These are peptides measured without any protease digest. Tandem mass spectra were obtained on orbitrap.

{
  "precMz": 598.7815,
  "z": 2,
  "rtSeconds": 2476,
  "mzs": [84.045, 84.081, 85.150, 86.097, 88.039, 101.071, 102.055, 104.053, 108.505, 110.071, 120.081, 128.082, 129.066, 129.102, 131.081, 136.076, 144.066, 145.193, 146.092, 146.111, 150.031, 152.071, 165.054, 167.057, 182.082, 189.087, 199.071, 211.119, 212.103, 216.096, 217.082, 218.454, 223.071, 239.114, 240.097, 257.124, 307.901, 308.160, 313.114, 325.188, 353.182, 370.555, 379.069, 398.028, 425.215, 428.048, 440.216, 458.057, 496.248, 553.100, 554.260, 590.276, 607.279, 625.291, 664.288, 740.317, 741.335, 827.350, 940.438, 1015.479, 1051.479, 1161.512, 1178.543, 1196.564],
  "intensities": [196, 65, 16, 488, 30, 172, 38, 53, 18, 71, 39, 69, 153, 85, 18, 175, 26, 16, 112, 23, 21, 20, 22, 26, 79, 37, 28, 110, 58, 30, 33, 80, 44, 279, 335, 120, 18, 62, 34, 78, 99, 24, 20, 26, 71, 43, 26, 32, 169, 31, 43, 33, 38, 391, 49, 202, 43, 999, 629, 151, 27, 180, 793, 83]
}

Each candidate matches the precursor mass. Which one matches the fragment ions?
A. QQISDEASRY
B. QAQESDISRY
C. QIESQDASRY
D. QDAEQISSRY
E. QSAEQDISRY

Candidate A: QQISDEASRY. b and y ions that find a matching peak: 9 for A, 3 for B, 4 for C, 3 for D and 4 for E.

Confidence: 99%
Peak labels: 84.045 (immonium E-H2O), 86.097 (immonium L/I), 88.039 (immonium D), 101.071 (a1), 102.055 (immonium E), 136.076 (immonium Y), 182.082 (y1), 239.114 (b2-H2O), 240.097 (b2-NH3), 257.124 (b2), 353.182 (b3-NH3), 425.215 (y3), 440.216 (b4-NH3), 496.248 (y4), 554.260 (b5-H2O), 590.276 (precursor-NH3++), 607.279 (y5-H2O), 625.291 (y5), 740.317 (y6), 827.350 (y7), 940.438 (y8), 1015.479 (b9), 1051.479 (y9-NH3)